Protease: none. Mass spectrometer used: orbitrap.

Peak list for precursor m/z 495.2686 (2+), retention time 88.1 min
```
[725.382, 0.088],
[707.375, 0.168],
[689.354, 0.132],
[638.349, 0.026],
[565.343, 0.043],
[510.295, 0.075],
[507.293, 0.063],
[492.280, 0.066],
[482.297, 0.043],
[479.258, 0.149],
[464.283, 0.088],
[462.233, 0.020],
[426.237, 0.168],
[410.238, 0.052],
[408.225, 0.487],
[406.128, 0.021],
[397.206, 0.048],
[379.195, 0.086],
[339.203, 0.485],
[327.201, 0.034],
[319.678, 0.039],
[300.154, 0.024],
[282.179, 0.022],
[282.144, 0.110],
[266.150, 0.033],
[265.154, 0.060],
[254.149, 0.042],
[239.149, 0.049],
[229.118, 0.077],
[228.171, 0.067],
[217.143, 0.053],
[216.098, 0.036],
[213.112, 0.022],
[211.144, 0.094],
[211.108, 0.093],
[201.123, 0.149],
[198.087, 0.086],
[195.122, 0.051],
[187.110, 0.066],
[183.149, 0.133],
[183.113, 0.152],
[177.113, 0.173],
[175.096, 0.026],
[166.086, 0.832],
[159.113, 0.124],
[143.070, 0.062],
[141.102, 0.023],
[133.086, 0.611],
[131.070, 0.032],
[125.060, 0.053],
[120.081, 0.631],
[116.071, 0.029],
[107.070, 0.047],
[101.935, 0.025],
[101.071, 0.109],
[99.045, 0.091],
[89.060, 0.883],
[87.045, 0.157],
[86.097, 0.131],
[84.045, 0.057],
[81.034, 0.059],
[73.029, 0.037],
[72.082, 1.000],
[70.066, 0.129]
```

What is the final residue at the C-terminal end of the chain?
F, that is, phenylalanine.

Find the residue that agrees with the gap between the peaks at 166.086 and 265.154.
The gap amounts to 99.068; the matching residue is valine (V) at residue mass 99.068.

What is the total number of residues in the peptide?
9 residues in total.

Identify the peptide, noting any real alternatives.
EVAPLQSVF
Confidence in the match: almost certain

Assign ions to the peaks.
72.082 immonium V, 166.086 y1, 120.081 immonium F, 339.203 internal-PLQ, 707.375 b7-H2O, 426.237 internal-PLQS, 201.123 a2, 183.149 internal-PL-CO, 86.097 immonium L/I, 70.066 immonium P, 282.144 b3-H2O, 101.071 immonium Q, 211.144 internal-PL, 211.108 b2-H2O, 725.382 b7, 198.087 internal-QS-H2O, 379.195 b4-H2O, 229.118 b2, 510.295 b5, 492.280 b5-H2O, 265.154 y2, 84.045 immonium E-H2O, 410.238 internal-APLQ, 397.206 b4, 482.297 a5, 216.098 internal-QS, 638.349 b6, 300.154 b3, 282.179 internal-APL, 462.233 y4-H2O

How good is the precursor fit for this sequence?
Against the calculated m/z of 495.2687, the error is -0.3 ppm.